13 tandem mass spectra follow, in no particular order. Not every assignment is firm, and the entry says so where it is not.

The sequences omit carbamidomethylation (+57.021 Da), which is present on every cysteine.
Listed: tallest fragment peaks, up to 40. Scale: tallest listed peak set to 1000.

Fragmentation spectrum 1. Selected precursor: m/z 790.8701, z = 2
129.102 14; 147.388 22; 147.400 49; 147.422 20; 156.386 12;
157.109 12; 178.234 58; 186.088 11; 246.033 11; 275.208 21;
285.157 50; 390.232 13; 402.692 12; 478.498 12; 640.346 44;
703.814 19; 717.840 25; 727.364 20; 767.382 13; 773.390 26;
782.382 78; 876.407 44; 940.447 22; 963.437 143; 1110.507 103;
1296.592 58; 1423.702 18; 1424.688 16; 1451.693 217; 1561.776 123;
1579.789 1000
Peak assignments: 275.208 [y2 +KK], 390.232 [y3 +D], 876.407 [y8], 963.437 [y9 +S], 1110.507 [y10 +F], 1296.592 [y11 +W], 285.157 [b3 +VGQ], 703.814 [y12-H2O++], 129.102 [a2]
Assignment: VGQWFSGENADDKK
Match confidence: 0.90
Also possible: n/a

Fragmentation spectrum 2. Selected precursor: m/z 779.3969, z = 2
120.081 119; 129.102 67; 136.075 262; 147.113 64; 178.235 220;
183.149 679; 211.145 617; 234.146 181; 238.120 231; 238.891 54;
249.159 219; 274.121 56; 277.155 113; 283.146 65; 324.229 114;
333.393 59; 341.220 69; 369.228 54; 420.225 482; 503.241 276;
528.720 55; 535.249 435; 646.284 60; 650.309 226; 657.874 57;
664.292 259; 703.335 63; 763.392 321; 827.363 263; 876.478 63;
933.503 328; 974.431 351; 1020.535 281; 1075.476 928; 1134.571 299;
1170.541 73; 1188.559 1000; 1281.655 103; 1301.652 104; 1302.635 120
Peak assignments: 503.241 [y4], 650.309 [y5 +F], 763.392 [y6 +L], 876.478 [y7 +I], 933.503 [y8 +G], 1020.535 [y9 +S], 1134.571 [y10 +N], 1281.655 [y11 +F], 277.155 [b2 +LY], 249.159 [a2], 120.081 [immonium F], 136.075 [immonium Y]
Assignment: LYFNSGILFPCAR
Match confidence: 0.99
Also possible: n/a

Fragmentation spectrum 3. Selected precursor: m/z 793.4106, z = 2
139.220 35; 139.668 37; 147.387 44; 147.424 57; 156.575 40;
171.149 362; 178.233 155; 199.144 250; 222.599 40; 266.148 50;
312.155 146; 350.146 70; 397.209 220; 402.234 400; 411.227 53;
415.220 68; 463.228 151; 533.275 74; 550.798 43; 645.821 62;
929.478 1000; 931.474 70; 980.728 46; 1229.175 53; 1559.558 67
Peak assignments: 402.234 [y4], 533.275 [y5 +M], 929.478 [y9], 199.144 [b2 +VV], 415.220 [b4 +ES], 397.209 [b4-H2O], 171.149 [a2]
Assignment: VVESLEPGLEMPSAK
Match confidence: 0.90
Also possible: n/a

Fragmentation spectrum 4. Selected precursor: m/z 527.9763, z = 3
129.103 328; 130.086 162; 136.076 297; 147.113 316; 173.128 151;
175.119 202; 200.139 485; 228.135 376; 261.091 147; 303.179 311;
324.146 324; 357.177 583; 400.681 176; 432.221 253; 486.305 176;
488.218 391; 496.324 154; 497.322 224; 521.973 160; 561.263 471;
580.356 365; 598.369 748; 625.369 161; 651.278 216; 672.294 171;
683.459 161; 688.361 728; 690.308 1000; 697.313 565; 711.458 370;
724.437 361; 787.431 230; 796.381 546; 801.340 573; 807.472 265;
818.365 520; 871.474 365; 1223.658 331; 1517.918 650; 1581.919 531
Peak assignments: 147.113 [y1 +K], 496.324 [y4 +HVL], 625.369 [y5 +E], 724.437 [y6 +V], 871.474 [y7 +M(ox)], 497.322 [b5], 598.369 [b6 +T], 711.458 [b7 +L], 1223.658 [b11], 129.103 [y1-H2O], 130.086 [y1-NH3], 807.472 [y7-CH4SO], 580.356 [b6-H2O], 683.459 [a7], 521.973 [precursor-H2O+++], 1581.919 [precursor], 228.135 [internal GIG]
Assignment: RLGIGTLM(ox)VEHVLK
Match confidence: 0.99
Also possible: n/a

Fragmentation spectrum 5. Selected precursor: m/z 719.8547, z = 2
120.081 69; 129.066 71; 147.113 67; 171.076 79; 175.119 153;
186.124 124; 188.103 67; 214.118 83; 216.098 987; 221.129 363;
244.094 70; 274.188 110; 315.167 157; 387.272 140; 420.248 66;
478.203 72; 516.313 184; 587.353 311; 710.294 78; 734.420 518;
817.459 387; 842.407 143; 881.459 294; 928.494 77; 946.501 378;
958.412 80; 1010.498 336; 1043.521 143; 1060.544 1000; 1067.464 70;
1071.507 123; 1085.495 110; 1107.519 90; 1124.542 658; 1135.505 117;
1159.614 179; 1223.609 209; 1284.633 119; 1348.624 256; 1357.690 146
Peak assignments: 175.119 [y1 +R], 274.188 [y2 +V], 387.272 [y3 +I], 516.313 [y4 +E], 587.353 [y5 +A], 734.420 [y6 +F], 881.459 [y7 +M(ox)], 1010.498 [y8 +E], 1124.542 [y9 +N], 1223.609 [y10 +V], 216.098 [b2 +TN], 315.167 [b3 +V], 817.459 [y7-CH4SO], 946.501 [y8-CH4SO], 1060.544 [y9-CH4SO], 1107.519 [y9-NH3], 1159.614 [y10-CH4SO], 188.103 [a2], 186.124 [internal NV-CO], 214.118 [internal NV], 244.094 [internal NE], 120.081 [immonium F]
Assignment: TNVNEM(ox)FAEIVR
Match confidence: 0.99
Also possible: n/a

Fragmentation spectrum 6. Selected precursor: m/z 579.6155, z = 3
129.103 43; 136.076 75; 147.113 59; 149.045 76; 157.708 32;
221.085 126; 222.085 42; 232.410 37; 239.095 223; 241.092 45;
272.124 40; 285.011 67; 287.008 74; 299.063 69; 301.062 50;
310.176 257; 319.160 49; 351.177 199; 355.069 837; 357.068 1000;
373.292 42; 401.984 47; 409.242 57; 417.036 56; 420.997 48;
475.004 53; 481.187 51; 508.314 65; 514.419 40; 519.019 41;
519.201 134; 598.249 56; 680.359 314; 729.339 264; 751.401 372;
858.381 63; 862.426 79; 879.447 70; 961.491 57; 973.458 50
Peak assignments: 147.113 [y1 +K], 310.176 [y2 +Y], 409.242 [y3 +V], 508.314 [y4 +V], 680.359 [y6 +GD], 751.401 [y7 +A], 879.447 [y8 +Q], 519.201 [b4], 729.339 [b6 +PI], 858.381 [b7 +E], 129.103 [y1-H2O], 862.426 [y8-NH3], 598.249 [b5-H2O], 272.124 [internal GDV], 136.076 [immonium Y]
Assignment: YMHSPIEQAGDVVYK
Match confidence: 0.99
Also possible: n/a

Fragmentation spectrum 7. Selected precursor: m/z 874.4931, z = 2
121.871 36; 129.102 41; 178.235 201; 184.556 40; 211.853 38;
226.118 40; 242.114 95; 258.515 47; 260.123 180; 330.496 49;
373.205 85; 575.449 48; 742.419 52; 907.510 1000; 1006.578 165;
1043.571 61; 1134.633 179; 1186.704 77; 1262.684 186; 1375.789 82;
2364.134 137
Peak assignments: 907.510 [y8], 1006.578 [y9 +V], 1134.633 [y10 +Q], 1262.684 [y11 +Q], 1375.789 [y12 +L], 260.123 [b3 +TSA], 373.205 [b4 +I], 742.419 [b7 +LQQ], 242.114 [b3-H2O]
Assignment: TSAILQQVPASVHQIR
Match confidence: 0.90
Also possible: n/a

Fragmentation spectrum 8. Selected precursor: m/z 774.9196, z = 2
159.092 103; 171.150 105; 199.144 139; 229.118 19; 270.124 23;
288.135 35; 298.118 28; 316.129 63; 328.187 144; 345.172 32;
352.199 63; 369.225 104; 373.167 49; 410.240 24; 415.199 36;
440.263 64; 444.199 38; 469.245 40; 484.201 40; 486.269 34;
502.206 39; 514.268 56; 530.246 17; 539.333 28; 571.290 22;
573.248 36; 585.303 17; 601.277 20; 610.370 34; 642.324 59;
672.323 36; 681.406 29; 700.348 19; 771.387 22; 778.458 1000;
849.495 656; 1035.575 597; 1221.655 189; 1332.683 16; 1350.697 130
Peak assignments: 369.225 [y3 +PPR], 440.263 [y4 +A], 539.333 [y5 +V], 610.370 [y6 +A], 681.406 [y7 +A], 778.458 [y8 +P], 849.495 [y9 +A], 1035.575 [y10 +W], 1221.655 [y11 +W], 1350.697 [y12 +E], 199.144 [b2 +VV], 328.187 [b3 +E], 514.268 [b4 +W], 700.348 [b5 +W], 771.387 [b6 +A], 352.199 [y3-NH3], 1332.683 [y12-H2O], 171.150 [a2], 486.269 [a4], 229.118 [internal VE], 288.135 [internal EW-CO], 298.118 [internal EW-H2O], 316.129 [internal EW], 345.172 [internal WW-CO], 373.167 [internal WW], 410.240 [internal PAAVA], 415.199 [internal VEW], 484.201 [internal EWW-H2O], 502.206 [internal EWW], 573.248 [internal EWWA], 601.277 [internal VEWW], 159.092 [immonium W]
Assignment: VVEWWAPAAVAPPR
Match confidence: 0.99
Also possible: n/a

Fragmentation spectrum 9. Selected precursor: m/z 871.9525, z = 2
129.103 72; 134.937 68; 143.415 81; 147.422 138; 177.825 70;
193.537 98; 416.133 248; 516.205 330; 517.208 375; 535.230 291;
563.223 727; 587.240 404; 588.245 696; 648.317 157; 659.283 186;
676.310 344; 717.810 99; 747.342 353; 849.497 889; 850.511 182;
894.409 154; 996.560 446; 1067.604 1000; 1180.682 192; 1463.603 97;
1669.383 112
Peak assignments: 849.497 [y9], 996.560 [y10 +F], 1067.604 [y11 +A], 1180.682 [y12 +L], 563.223 [b6], 676.310 [b7 +L], 747.342 [b8 +A], 894.409 [b9 +F], 659.283 [b7-NH3], 535.230 [a6]
Assignment: (pyro)-QGGAEHLAFPPVVAGGPR
Match confidence: 0.60
Also possible: n/a

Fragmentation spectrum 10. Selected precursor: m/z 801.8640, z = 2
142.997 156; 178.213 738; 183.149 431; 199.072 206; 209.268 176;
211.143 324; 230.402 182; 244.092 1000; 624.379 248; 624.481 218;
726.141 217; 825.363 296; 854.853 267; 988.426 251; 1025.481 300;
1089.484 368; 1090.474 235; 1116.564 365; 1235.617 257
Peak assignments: 825.363 [y7], 988.426 [y8 +Y], 1089.484 [y9 +T], 1025.481 [y9-CH4SO], 1235.617 [y11-CH4SO], 199.072 [b2-H2O]
Assignment: DTSPLTYAEM(ox)TETK
Match confidence: 0.60
Also possible: n/a

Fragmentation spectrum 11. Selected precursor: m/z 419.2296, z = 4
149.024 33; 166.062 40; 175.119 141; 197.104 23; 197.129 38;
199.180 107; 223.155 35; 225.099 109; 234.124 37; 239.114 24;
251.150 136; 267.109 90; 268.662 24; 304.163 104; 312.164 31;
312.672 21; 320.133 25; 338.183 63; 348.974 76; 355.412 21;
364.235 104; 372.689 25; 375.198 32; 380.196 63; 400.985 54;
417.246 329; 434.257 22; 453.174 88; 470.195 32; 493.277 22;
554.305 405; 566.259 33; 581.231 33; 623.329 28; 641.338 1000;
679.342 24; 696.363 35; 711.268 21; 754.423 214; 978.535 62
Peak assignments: 175.119 [y1 +R], 304.163 [y2 +E], 417.246 [y3 +I], 554.305 [y4 +H], 641.338 [y5 +S], 754.423 [y6 +I], 434.257 [y7++ +L], 364.235 [b3 +LIH], 493.277 [b4 +E], 679.342 [b6 +AD], 623.329 [y5-H2O], 312.164 [y5-H2O++], 978.535 [y8-NH3], 199.180 [a2], 197.104 [internal SH-CO], 223.155 [internal IH-CO], 225.099 [internal SH], 239.114 [internal HE-CO], 251.150 [internal IH], 267.109 [internal HE], 338.183 [internal ISH], 380.196 [internal IHE], 453.174 [internal HEAD]
Assignment: LIHEADQLISHIER
Match confidence: 0.95
Also possible: n/a

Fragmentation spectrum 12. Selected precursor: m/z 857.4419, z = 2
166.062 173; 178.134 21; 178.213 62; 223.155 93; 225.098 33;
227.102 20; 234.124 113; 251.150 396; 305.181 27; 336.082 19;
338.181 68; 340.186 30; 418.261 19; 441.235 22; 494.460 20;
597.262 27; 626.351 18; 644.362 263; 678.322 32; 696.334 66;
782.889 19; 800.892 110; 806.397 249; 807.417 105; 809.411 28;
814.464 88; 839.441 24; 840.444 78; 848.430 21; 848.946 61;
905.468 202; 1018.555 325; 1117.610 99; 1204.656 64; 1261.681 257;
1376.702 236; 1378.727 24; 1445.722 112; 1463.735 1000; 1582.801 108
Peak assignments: 806.397 [y8], 905.468 [y9 +V], 1018.555 [y10 +L], 1117.610 [y11 +V], 1204.656 [y12 +S], 1261.681 [y13 +G], 1376.702 [y14 +D], 1463.735 [y15 +S], 800.892 [y16++ +H], 251.150 [b2 +IH], 338.181 [b3 +S], 597.262 [b6 +DGS], 696.334 [b7 +V], 809.411 [b8 +L], 1445.722 [y15-H2O], 1582.801 [y16-H2O], 678.322 [b7-H2O], 223.155 [a2], 848.430 [precursor-H2O++], 225.098 [internal HS]
Assignment: IHSDGSVLVGSSELTGR
Match confidence: 0.99
Also possible: n/a

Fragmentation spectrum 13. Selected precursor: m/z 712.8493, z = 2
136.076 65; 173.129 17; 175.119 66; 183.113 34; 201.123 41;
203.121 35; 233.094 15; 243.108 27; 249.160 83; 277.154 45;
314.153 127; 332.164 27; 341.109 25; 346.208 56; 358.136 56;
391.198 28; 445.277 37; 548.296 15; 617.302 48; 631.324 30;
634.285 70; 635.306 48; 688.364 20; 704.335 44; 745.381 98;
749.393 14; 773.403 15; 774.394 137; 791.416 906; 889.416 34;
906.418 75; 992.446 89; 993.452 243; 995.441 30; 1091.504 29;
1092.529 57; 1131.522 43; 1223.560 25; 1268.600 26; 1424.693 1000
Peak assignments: 175.119 [y1 +R], 791.416 [y6], 631.324 [y10++], 277.154 [b2 +YL], 391.198 [b3 +N], 634.285 [b5 +QD], 548.296 [y4-NH3], 773.403 [y6-H2O], 774.394 [y6-NH3], 889.416 [y7-NH3], 1131.522 [y9-NH3], 249.160 [a2], 704.335 [precursor-NH3++], 1424.693 [precursor], 243.108 [internal NQ], 358.136 [internal NQD], 617.302 [internal PEFSR], 136.076 [immonium Y]
Assignment: YLNQDPEFSRR
Match confidence: 0.99
Also possible: n/a

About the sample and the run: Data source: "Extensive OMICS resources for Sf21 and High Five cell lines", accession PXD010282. Species listed for the study: Spodoptera frugiperda and Trichoplusia ni. Proteolysis was carried out with trypsin. Fragment peaks have been charge-reduced to 1+ wherever their charge could be determined.